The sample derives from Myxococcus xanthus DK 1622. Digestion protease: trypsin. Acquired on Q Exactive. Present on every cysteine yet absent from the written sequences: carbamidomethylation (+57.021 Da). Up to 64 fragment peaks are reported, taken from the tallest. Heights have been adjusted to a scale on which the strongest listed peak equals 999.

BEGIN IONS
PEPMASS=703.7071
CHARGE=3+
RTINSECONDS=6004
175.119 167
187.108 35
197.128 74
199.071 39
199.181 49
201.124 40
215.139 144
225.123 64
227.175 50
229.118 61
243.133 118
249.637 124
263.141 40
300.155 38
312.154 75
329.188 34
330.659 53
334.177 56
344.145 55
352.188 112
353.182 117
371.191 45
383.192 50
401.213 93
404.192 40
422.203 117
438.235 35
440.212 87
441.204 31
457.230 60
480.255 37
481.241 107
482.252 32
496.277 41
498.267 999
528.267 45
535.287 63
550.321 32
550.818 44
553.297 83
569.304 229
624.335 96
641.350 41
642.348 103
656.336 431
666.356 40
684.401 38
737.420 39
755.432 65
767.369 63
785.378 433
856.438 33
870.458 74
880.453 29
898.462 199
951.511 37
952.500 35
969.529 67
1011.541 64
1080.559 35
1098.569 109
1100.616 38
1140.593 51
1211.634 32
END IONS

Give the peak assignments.
* 175.119 = y1
* 401.213 = y3
* 498.267 = y4
* 249.637 = y4++
* 569.304 = y5
* 656.336 = y6
* 785.378 = y7
* 898.462 = y8
* 1011.541 = y9
* 1140.593 = y10
* 243.133 = b2
* 371.191 = b3
* 642.348 = b6
* 755.432 = b7
* 870.458 = b8
* 969.529 = b9
* 1098.569 = b10
* 480.255 = y4-H2O
* 481.241 = y4-NH3
* 767.369 = y7-H2O
* 880.453 = y8-H2O
* 225.123 = b2-H2O
* 353.182 = b3-H2O
* 440.212 = b4-H2O
* 553.297 = b5-H2O
* 624.335 = b6-H2O
* 737.420 = b7-H2O
* 951.511 = b9-H2O
* 952.500 = b9-NH3
* 1080.559 = b10-H2O
* 215.139 = a2
* 199.181 = internal LL-CO
* 201.124 = internal SL
* 227.175 = internal LL
* 229.118 = internal LD
* 300.155 = internal ALD
* 344.145 = internal DVE
* 457.230 = internal LDVE

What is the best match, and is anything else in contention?
ELQSLALDVELLESAPPER
Confidence in the match: 0.99

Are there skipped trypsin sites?
Missed cleavages: none.